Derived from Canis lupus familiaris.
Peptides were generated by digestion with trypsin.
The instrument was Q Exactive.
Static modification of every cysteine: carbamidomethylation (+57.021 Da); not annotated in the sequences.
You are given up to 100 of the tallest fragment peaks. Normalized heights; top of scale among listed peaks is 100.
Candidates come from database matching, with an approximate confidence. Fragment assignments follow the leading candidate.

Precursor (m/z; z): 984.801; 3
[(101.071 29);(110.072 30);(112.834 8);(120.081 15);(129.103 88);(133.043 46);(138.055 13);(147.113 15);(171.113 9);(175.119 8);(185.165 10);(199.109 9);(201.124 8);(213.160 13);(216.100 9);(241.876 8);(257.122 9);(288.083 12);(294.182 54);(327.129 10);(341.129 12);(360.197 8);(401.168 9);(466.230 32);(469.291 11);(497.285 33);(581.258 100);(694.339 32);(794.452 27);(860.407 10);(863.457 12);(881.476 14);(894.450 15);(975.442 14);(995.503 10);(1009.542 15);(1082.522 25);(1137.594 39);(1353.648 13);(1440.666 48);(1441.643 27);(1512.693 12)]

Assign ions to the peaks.
imm. Q	101.071
imm. H	110.072
imm. F	120.081
y1-H2O	129.103
imm. C(cam)	133.043
y1	147.113
int(PT-CO)	171.113
a2	185.165
int(PT)	199.109
int(TV)	201.124
b2	213.160
int(SQ)	216.100
int(QQ)	257.122
int(N[Deamidated]GD)	288.083
y2	294.182
int(LN[Deamidated]GD)	401.168
y4	466.230
a4	469.291
b4	497.285
y5	581.258
y6	694.339
b7	794.452
b8	881.476
y8	894.450
y9	995.503
b9	1009.542
y10	1082.522
b10	1137.594
y13	1440.666

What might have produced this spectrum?
VLFHPTVSQQQSCPTCSTSLLN[Deamidated]GDFK
Conf.: 0.99
Lower-ranked matches: n/a